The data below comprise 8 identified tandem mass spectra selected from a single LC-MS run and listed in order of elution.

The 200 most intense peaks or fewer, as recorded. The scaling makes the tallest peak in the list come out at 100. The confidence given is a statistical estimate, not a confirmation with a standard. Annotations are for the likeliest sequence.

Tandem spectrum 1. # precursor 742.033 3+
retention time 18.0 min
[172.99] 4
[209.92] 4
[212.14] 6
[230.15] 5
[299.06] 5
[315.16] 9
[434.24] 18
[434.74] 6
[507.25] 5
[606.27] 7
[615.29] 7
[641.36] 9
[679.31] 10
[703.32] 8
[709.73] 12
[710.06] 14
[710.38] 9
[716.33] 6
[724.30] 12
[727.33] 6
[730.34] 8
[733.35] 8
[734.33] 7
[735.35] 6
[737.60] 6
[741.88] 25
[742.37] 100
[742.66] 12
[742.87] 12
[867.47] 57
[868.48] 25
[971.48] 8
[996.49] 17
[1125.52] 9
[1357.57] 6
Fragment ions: 315.16 is y3 +PAQ, 641.36 is y6 +ARV, 867.47 is y8 +PE, 434.24 is y8^2, 996.49 is y9 +E, 230.15 is b2 +KT, 971.48 is b9, 679.31 is b12^2 +QEE, 212.14 is b2-H2O, 606.27 is b11-NH3^2, 434.74 is y8^2+i, 868.48 is y8+i
Best candidate: KTPKDESANQEEPEARVPAQ (90%)
Mods: none
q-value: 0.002

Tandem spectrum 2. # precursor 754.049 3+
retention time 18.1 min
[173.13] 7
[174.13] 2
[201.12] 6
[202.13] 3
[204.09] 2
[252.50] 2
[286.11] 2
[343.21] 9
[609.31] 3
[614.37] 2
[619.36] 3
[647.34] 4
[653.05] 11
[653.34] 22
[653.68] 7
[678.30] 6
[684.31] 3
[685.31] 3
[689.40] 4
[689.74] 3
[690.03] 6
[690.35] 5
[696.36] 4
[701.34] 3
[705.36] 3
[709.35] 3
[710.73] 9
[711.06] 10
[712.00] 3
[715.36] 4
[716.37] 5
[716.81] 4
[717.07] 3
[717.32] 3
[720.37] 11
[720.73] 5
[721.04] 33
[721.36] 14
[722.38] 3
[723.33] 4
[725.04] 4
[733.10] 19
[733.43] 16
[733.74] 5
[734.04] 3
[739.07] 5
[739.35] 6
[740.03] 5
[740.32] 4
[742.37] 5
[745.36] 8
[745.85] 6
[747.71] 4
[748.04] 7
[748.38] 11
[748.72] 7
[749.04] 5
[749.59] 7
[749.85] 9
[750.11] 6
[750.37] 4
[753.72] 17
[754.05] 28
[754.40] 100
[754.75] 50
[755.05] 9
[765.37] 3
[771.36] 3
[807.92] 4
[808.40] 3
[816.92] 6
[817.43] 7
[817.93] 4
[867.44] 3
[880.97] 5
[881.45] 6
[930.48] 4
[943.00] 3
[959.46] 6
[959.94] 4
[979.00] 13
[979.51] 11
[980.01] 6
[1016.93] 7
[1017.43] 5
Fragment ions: 343.21 is y3 +PRA, 619.36 is y11^2, 748.38 is y13^2 +EE, 816.92 is y14^2 +H, 880.97 is y15^2 +Q, 930.48 is y16^2 +V, 979.00 is y17^2 +P, 959.46 is b17^2, 807.92 is y14-H2O^2, 808.40 is y14-NH3^2, 286.11 is b3-H2O, 745.36 is b13-H2O^2, 745.85 is b13-NH3^2, 748.04 is prec-H2O^3, 754.05 is prec^3, 817.43 is y14^2+i, 817.93 is y14^2+2i
Best candidate: SSEPVQHEESIRKPSPEPRA (90%)
Mods: none
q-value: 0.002

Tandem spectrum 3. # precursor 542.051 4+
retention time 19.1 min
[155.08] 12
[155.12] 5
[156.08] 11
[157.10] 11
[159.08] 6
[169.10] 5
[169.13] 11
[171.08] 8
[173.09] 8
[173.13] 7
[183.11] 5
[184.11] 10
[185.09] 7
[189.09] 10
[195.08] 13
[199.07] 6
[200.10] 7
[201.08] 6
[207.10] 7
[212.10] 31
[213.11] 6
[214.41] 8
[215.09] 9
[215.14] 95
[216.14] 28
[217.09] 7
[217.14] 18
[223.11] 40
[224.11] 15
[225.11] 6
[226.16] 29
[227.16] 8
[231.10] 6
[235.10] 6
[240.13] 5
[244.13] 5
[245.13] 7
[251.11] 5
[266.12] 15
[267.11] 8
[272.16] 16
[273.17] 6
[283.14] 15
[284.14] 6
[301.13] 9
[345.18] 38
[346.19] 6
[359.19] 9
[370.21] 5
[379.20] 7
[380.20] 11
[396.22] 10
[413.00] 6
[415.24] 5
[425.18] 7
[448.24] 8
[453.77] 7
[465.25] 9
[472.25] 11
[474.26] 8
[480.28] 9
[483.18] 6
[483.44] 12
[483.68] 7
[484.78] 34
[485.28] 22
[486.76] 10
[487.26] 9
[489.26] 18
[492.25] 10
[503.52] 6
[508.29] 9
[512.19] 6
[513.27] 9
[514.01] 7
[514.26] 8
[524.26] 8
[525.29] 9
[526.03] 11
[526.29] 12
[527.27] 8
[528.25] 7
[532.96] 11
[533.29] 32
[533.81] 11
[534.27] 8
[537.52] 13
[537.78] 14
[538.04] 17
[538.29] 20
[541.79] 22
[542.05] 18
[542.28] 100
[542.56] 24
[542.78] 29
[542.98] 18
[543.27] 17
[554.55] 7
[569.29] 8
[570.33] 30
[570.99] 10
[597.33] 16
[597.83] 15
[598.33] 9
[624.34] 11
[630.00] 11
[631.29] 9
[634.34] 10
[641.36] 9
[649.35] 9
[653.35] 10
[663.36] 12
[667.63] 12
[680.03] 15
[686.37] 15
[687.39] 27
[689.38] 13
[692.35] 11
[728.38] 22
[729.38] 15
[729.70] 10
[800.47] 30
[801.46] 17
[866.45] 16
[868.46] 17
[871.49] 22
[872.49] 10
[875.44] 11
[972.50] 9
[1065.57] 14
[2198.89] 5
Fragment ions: 345.18 is y3 +PQT, 570.33 is y5 +PK, 641.36 is y6 +A, 728.38 is y7 +S, 875.44 is y8 +F, 972.50 is y9 +P, 486.76 is y9^2, 532.96 is y15^3, 472.25 is b5, 1065.57 is b11, 533.29 is b11^2, 597.33 is b12^2 +K, 624.34 is y6-NH3, 183.11 is b2-NH3, 537.78 is prec-NH3^4, 542.05 is prec^4, 487.26 is y9^2+i, 597.83 is b12^2+i, 598.33 is b12^2+2i
Best candidate: KAQSGPVRSGPKPFSAPKPQT (90%)
Mods: none
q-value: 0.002

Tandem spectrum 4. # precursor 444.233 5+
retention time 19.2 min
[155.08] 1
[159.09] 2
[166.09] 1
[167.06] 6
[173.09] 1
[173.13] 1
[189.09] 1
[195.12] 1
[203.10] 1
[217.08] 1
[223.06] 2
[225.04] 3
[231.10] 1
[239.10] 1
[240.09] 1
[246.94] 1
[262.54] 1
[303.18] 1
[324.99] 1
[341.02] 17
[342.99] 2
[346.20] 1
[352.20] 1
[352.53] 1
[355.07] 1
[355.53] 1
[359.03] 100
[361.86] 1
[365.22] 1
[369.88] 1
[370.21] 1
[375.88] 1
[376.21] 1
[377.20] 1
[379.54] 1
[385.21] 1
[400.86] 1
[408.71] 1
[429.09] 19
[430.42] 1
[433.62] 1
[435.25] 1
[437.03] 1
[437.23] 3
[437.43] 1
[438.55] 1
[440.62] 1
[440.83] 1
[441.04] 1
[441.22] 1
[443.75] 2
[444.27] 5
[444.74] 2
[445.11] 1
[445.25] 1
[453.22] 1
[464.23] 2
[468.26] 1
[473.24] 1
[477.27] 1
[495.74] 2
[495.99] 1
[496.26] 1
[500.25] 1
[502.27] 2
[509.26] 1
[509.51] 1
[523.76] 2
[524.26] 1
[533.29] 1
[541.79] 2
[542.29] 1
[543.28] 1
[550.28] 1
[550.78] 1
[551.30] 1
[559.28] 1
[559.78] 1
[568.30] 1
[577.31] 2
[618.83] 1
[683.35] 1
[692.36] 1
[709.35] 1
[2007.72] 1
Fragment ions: 166.09 is y1 +F, 365.22 is y3 +KA, 502.27 is y4 +H, 408.71 is y6^2 +WQ, 473.24 is y7^2 +E, 523.76 is y8^2 +T, 559.28 is y9^2 +A, 464.23 is y7-H2O^2, 477.27 is b8-H2O^2, 541.79 is b9-H2O^2, 577.31 is b10-H2O^2, 692.36 is b12-H2O^2, 173.09 is a2, 440.62 is prec-H2O^5, 440.83 is prec-NH3^5, 159.09 is imm(W), 524.26 is y8^2+i, 542.29 is b9-H2O^2+i, 559.78 is y9^2+i
Best candidate: EAKKKKEEEATEWQHKAF (90%)
Mods: none
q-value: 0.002

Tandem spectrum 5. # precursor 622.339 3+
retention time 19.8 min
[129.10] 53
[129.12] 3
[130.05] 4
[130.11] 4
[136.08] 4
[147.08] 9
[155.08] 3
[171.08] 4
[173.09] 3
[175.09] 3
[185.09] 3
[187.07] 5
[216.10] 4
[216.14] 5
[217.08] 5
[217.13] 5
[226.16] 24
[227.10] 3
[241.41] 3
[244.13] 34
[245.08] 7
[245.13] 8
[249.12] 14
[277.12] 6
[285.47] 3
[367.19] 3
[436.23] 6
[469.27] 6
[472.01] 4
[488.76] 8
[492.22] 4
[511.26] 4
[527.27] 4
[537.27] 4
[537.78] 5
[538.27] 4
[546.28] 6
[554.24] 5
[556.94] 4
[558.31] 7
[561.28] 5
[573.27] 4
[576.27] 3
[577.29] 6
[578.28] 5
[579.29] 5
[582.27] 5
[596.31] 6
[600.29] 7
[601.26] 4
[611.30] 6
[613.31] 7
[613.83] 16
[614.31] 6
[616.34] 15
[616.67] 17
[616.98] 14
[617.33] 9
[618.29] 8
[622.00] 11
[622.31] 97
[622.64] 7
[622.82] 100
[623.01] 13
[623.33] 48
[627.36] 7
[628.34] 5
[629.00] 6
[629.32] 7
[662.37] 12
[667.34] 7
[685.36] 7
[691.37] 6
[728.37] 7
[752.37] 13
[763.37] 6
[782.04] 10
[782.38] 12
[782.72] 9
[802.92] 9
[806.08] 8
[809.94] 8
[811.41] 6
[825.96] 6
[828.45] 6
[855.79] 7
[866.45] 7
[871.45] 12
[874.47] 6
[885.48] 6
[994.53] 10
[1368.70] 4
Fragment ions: 147.08 is y1 +Q, 244.13 is y2 +P, 469.27 is y4 +PK, 627.36 is y6 +SA, 871.45 is y8 +PF, 436.23 is y8^2, 216.10 is b2 +QS, 866.45 is b9, 994.53 is b10 +K, 130.05 is y1-NH3, 227.10 is y2-NH3, 752.37 is b8-NH3, 488.76 is b10-H2O^2, 537.78 is b11-NH3^2, 802.92 is b16-NH3^2, 616.34 is prec-H2O^3, 628.34 is internal PKPFSA, 245.13 is y2+i, 616.67 is prec-H2O^3+i
Best candidate: QSGPVRSGPKPFSAPKPQ (90%)
Mods: none
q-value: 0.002

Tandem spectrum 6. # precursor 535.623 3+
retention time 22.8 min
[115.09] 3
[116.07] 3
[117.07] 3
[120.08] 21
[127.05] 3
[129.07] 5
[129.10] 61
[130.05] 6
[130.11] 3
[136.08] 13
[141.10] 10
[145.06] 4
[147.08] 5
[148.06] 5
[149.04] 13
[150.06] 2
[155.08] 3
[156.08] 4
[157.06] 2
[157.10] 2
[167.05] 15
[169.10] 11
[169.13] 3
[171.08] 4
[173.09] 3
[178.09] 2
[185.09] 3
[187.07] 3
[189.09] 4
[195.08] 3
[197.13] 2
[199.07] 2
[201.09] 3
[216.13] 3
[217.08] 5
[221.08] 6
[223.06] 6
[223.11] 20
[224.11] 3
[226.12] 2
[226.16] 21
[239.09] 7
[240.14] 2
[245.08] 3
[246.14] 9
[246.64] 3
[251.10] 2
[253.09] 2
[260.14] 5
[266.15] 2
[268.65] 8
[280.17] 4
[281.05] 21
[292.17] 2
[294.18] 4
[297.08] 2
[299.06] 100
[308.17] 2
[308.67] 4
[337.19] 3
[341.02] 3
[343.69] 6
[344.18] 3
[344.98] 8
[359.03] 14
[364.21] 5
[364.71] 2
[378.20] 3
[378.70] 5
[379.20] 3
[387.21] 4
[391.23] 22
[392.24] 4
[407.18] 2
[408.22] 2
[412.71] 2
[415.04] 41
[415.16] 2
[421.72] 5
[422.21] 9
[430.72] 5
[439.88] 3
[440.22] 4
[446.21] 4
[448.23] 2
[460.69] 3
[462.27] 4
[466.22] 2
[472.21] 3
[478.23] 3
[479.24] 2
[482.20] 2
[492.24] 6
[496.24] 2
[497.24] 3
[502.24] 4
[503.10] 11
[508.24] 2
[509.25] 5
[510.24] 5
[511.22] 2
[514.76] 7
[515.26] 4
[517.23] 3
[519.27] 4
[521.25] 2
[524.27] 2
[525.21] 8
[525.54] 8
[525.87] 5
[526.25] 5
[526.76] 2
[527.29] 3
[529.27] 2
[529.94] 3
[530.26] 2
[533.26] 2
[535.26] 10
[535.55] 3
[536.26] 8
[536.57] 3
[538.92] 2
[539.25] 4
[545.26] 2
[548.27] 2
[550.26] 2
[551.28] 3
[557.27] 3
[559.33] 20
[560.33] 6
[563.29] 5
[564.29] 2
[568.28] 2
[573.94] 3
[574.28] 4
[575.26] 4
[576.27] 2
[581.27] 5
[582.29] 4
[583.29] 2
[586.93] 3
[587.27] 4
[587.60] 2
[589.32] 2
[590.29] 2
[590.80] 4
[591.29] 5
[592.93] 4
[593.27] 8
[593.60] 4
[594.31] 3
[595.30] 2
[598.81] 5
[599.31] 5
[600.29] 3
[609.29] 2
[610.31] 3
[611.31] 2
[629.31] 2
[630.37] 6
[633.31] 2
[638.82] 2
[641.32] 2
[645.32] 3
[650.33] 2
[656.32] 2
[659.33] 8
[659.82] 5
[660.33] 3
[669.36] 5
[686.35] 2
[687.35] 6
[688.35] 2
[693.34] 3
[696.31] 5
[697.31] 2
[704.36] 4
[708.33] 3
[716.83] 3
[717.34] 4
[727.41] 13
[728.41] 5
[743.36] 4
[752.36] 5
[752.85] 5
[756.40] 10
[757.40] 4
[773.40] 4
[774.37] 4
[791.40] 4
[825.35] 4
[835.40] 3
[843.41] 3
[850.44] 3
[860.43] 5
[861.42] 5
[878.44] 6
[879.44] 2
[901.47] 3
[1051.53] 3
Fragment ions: 294.18 is y2 +KF, 391.23 is y3 +P, 462.27 is y4 +A, 559.33 is y5 +P, 280.17 is y5^2, 630.37 is y6 +A, 727.41 is y7 +P, 364.21 is y7^2, 901.47 is y9 +SS, 226.12 is b2 +QP, 268.65 is b5^2 +RGP, 878.44 is b9, 422.21 is b4-NH3, 519.27 is b5-NH3, 260.14 is b5-NH3^2, 308.17 is b6-H2O^2, 308.67 is b6-NH3^2, 687.35 is b7-NH3, 343.69 is b7-H2O^2, 344.18 is b7-NH3^2, 773.40 is b8-H2O, 774.37 is b8-NH3, 387.21 is b8-H2O^2, 860.43 is b9-H2O, 430.72 is b9-H2O^2, 479.24 is b10-H2O^2, 514.76 is b11-H2O^2, 563.29 is b12-H2O^2, 598.81 is b13-H2O^2, 599.31 is b13-NH3^2, 529.94 is prec-NH3^3, 337.19 is internal PAPA, 120.08 is imm(F), 364.71 is y7^2+i, 392.24 is y3+i, 515.26 is b11-H2O^2+i, 560.33 is y5+i, 688.35 is b7-NH3+i, 728.41 is y7+i, 861.42 is b9-H2O+i, 879.44 is b9+i
Best candidate: QPRGPPASSPAPAPKF (99%)
Mods: none
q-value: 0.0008

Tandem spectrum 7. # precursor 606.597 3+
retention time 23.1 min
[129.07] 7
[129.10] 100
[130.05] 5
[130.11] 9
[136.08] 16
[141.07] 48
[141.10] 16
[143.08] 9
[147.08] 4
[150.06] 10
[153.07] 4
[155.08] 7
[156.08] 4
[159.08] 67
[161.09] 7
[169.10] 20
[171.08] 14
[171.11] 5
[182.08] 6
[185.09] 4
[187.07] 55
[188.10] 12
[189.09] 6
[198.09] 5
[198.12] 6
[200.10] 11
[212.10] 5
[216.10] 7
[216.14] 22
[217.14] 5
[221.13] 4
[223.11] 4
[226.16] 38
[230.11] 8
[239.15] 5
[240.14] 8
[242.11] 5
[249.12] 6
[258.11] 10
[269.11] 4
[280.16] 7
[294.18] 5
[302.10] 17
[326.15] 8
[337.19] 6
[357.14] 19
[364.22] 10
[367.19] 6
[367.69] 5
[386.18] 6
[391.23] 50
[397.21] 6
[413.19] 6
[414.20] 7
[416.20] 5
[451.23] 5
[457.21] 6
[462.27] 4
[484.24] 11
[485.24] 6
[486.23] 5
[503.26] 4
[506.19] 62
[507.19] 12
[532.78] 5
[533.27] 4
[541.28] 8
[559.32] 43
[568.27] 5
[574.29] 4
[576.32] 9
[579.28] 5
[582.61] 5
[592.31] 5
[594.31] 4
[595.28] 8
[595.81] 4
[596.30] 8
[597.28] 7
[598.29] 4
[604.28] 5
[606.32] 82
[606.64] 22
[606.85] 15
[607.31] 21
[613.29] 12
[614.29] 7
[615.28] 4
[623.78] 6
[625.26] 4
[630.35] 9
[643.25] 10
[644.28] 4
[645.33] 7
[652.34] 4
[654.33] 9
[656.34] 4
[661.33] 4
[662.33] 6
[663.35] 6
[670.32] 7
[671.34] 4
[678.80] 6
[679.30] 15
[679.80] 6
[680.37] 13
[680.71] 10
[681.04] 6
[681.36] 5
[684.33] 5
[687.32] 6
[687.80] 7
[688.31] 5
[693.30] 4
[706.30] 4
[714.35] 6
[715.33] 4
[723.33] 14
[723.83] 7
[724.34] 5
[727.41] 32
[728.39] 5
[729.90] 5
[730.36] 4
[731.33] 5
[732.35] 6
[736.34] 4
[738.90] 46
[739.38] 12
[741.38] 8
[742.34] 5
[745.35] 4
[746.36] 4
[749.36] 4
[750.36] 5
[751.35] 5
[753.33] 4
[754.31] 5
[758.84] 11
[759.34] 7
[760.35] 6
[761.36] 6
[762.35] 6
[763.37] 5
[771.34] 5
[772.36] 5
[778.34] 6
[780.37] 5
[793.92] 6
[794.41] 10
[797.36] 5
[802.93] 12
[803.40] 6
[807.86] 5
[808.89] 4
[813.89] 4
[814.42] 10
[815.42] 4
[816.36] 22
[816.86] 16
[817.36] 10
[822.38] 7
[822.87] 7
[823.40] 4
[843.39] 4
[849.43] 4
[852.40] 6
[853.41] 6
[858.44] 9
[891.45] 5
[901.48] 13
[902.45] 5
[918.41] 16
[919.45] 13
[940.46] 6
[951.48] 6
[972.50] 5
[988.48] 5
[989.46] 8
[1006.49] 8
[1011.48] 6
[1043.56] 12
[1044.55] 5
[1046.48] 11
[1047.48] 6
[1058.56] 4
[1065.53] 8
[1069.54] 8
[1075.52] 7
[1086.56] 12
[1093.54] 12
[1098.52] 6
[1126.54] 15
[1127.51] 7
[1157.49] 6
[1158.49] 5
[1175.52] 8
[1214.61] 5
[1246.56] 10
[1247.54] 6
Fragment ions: 150.06 is y1 +M, 506.19 is y5, 643.25 is y6 +H, 1046.48 is y9 +KFQ, 1246.56 is y11 +AE, 623.78 is y11^2, 687.80 is y12^2 +Q, 723.33 is y13^2 +A, 758.84 is y14^2 +A, 816.36 is y15^2 +D, 187.07 is b2 +GE, 302.10 is b3 +D, 1175.52 is b11, 1157.49 is y10-H2O, 678.80 is y12-H2O^2, 679.30 is y12-NH3^2, 807.86 is y15-NH3^2, 625.26 is b7-H2O, 754.31 is b8-H2O, 159.08 is a2, 242.11 is internal PGS, 258.11 is internal DAA, 357.14 is internal PGSD, 413.19 is internal FQH, 533.27 is internal EKFQ, 507.19 is y5+i, 679.80 is y12-NH3^2+i, 723.83 is y13^2+i, 724.34 is y13^2+2i, 759.34 is y14^2+i, 816.86 is y15^2+i, 817.36 is y15^2+2i, 1047.48 is y9+i, 1158.49 is y10-H2O+i
Best candidate: GEDAAQAEKFQHPGSDM (99%)
Mods: none
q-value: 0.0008

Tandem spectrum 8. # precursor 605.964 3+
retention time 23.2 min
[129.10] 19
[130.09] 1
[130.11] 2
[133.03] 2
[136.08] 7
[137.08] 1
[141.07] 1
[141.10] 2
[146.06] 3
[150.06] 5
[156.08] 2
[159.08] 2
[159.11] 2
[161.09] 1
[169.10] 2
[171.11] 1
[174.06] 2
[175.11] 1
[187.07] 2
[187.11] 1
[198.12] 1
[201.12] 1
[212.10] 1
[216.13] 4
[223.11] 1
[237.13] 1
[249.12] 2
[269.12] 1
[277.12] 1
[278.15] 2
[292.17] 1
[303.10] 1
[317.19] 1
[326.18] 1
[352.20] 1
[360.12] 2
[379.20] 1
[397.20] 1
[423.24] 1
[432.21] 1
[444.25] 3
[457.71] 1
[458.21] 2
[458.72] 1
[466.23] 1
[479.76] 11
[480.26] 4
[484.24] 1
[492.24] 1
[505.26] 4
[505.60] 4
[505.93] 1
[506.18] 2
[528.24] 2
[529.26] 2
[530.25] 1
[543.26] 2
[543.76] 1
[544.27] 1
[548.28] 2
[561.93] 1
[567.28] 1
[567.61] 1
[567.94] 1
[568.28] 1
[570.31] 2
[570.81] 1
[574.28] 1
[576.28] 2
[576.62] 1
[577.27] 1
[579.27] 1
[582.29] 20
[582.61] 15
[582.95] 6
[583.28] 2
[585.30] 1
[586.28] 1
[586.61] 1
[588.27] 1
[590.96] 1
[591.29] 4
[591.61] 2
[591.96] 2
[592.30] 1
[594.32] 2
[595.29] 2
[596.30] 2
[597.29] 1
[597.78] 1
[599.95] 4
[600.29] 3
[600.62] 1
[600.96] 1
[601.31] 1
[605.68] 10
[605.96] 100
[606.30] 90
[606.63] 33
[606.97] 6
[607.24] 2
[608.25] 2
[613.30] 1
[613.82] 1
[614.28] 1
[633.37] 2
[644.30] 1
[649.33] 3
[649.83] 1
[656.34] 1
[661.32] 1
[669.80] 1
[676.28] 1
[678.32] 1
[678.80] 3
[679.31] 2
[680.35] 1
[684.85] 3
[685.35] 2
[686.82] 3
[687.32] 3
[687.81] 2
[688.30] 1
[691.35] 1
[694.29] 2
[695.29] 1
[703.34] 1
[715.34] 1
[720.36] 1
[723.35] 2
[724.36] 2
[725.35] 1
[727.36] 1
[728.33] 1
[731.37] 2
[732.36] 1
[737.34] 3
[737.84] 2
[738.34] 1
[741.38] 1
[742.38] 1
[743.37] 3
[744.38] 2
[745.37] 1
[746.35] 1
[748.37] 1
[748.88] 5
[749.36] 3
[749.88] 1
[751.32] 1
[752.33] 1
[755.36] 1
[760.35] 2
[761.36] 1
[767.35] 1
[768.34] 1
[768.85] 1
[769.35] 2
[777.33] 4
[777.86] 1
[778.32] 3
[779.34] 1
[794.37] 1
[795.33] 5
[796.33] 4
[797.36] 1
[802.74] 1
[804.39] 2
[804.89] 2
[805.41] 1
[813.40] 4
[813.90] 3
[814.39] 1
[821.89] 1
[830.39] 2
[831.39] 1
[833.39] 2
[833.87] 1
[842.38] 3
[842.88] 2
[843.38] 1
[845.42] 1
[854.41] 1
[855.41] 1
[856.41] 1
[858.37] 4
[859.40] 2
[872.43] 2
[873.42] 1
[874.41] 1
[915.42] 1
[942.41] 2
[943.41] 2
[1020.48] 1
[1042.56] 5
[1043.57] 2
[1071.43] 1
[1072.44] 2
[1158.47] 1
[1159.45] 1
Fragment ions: 444.25 is y4, 731.37 is y7 +GTE, 479.76 is y9^2 +AR, 505.26 is y15^3, 548.28 is y16^3 +E, 174.06 is b1 +[Acetyl]-M, 303.10 is b2 +E, 360.12 is b3 +G, 858.37 is b8, 543.26 is b10^2 +AR, 686.82 is b13^2 +GTE, 737.34 is b14^2 +T, 326.18 is y3-NH3, 656.34 is y6-H2O, 613.82 is y11-NH3^2, 649.33 is y12-NH3^2, 684.85 is y13-NH3^2, 720.36 is y14-NH3^2, 748.88 is y15-NH3^2, 813.40 is y16-NH3^2, 613.30 is b12-H2O^2, 678.32 is b13-NH3^2, 728.33 is b14-H2O^2, 855.41 is b16-NH3^2, 146.06 is a1, 599.95 is prec-H2O^3, 605.96 is prec^3, 480.26 is y9^2+i, 505.60 is y15^3+i, 505.93 is y15^3+2i, 600.29 is prec-H2O^3+i, 600.62 is prec-H2O^3+2i, 600.96 is prec-H2O^3+3i, 606.30 is prec^3+i, 606.63 is prec^3+2i, 606.97 is prec^3+3i, 649.83 is y12-NH3^2+i, 685.35 is y13-NH3^2+i, 813.90 is y16-NH3^2+i
Best candidate: [Acetyl]-MEGAAAREARGTETPRA (90%)
Mods: acetylation on the N-terminus
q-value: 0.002

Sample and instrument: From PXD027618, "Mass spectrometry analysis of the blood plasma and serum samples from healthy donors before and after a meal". Species of origin: Homo sapiens. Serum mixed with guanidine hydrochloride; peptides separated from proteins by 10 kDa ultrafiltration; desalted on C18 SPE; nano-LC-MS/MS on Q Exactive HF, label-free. Experimental condition: material: blood serum; clinical group: healthy; extract: endogenous peptides (below 10 kDa ultrafiltrate, C18 desalted). Prep note: protease digestion skipped. Acquired on Q Exactive HF.